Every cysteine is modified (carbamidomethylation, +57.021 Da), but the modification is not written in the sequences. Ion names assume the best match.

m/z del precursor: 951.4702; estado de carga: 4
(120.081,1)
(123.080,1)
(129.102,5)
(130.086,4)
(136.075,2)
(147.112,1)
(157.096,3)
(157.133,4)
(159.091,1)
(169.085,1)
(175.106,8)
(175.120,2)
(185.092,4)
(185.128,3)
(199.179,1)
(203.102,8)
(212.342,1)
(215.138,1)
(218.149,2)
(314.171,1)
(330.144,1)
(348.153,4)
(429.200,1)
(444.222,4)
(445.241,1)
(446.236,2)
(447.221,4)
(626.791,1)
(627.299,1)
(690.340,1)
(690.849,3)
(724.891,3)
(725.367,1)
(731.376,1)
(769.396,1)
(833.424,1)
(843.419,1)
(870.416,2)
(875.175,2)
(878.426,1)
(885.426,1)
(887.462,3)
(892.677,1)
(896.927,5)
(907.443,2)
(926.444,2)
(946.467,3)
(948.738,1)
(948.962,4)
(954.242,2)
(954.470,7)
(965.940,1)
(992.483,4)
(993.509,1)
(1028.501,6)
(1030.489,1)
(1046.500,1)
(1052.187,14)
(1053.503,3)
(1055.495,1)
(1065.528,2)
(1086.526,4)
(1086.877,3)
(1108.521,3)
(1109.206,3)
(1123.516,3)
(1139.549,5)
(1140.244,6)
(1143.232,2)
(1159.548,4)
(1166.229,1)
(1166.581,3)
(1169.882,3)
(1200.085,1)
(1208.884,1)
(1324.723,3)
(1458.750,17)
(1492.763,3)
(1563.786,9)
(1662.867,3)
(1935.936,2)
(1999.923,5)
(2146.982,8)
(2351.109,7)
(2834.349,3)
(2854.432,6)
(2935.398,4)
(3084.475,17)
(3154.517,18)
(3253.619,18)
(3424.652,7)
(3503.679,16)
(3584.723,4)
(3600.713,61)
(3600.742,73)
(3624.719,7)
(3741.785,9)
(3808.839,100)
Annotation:
mz,ion
147.112,y1
218.149,y2
992.483,y9
627.299,y11 2+
1935.936,y18
907.443,y25 3+
1028.501,y28 3+
3154.517,y29
1052.187,y29 3+
3253.619,y30
1139.549,y31 3+
3503.679,y32
3600.742,y33
203.102,b2
1108.521,b31 3+
129.102,y1-H2O
130.086,y1-NH3
878.426,y8-NH3
185.092,b2-H2O
175.106,a2
330.144,PSY-H2O internal
348.153,PSY internal
447.221,PSYV internal
120.081,imm. F
136.075,imm. Y
First choice: TTPSYVAFTDTERLIGDAAKNQVAM[+15.9949]NPTNTVFDAK, 90%
Matched intensity: 34% | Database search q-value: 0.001 | Order not fixed by the main ion series: F8-D10, T11-D17, A18-A24, M25-N26, P27-V31, F32-D33

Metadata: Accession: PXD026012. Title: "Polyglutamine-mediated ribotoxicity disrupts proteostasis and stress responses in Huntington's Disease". The study's record names Homo sapiens and Mus musculus. Sample details: method: HCD, Orbitrap MS/MS peak list (MaxQuant). Digestion enzyme: trypsin. Fragments with a clear isotope pattern were recalculated as singly charged ions.